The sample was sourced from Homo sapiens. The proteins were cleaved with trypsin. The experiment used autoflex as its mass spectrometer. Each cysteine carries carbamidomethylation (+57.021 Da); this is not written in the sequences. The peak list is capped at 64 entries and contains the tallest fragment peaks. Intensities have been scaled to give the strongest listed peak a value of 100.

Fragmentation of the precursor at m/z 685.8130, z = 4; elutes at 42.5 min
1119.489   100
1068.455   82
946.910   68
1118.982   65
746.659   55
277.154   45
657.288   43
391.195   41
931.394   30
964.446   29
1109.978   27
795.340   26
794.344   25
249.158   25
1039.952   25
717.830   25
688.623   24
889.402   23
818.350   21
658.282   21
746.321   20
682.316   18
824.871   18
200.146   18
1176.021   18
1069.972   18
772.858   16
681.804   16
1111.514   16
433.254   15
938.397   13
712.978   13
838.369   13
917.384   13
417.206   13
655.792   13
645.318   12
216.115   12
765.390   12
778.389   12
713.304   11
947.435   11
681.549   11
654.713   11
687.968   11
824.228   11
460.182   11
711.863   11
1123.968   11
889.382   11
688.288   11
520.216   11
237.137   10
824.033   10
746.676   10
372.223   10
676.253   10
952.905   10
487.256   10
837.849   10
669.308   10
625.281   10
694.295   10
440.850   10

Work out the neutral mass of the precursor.
The value is 2739.223 Da, the product of (m/z − 1.00728) and 4.

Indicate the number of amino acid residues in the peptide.
The peptide is 23 residues long.

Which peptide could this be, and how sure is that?
NIYLTGWDESQANHFAVHHDEEK [99%]

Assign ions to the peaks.
1119.49 (y19 2+ isotope) | 1068.46 (y18 2+) | 946.91 (y16 2+) | 1118.98 (y19 2+) | 277.15 (IY internal) | 657.29 (y5) | 391.20 (b3) | 964.45 (y8) | 1109.98 (y19-H2O 2+) | 794.34 (y6) | 249.16 (IY-CO internal) | 1039.95 (y17 2+) | 889.40 (y15 2+) | 746.32 (y19 3+) | 824.87 (y14 2+) | 772.86 (y13-NH3 2+) | 681.80 (y11 2+) | 1111.51 (y9) | 938.40 (y16-NH3 2+) | 838.37 (y21 3+) | 645.32 (b6-NH3) | 947.44 (y8-NH3) | 681.55 (parent-NH3 4+) | 460.18 (TGWD internal) | 520.22 (y4) | 487.26 (b4-NH3)

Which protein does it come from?
NADPH oxidase 2 (CYBB, P04839), residues 477 to 499.

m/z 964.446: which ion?
The peak at m/z 964.446 is y8: the last 8 residues (AVHHDEEK), charge 1+.